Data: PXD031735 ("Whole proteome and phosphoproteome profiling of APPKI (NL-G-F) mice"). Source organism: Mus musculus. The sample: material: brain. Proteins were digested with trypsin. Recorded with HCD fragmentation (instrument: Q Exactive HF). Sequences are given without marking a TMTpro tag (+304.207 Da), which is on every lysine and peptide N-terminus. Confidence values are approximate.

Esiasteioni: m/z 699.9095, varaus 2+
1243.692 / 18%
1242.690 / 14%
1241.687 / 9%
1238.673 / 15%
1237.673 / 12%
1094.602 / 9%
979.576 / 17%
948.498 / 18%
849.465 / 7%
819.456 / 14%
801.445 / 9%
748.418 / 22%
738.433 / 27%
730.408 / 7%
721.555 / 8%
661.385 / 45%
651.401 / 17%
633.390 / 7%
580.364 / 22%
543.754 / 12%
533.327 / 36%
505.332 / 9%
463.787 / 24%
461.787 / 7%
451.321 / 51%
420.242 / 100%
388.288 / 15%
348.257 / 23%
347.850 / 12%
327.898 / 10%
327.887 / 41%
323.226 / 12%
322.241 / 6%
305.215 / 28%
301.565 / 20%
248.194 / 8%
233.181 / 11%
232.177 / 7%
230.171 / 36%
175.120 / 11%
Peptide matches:
* DLQSAEK (99%)
Molecular formula: C48[13C]14H105N11[15N]4O20
Theoretical neutral mass: 1397.8011 Da
Precursor mass error: +2.4 ppm
Matched intensity: 56%
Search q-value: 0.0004
From protein: Synaptotagmin-1 (Syt1, P46096)
Location: 261-267
Species: Mus musculus
Peak annotations: 420.242 b1, 451.321 y1, 661.385 b3, 533.327 b2, 305.215 cleaved tag, 738.433 y4, 580.364 y2, 748.418 b4, 948.498 b6, 651.401 y3, 979.576 y6, 819.456 b5, 801.445 b5-H2O, 505.332 a2, 730.408 b4-H2O, 633.390 a3, 849.465 y5-NH3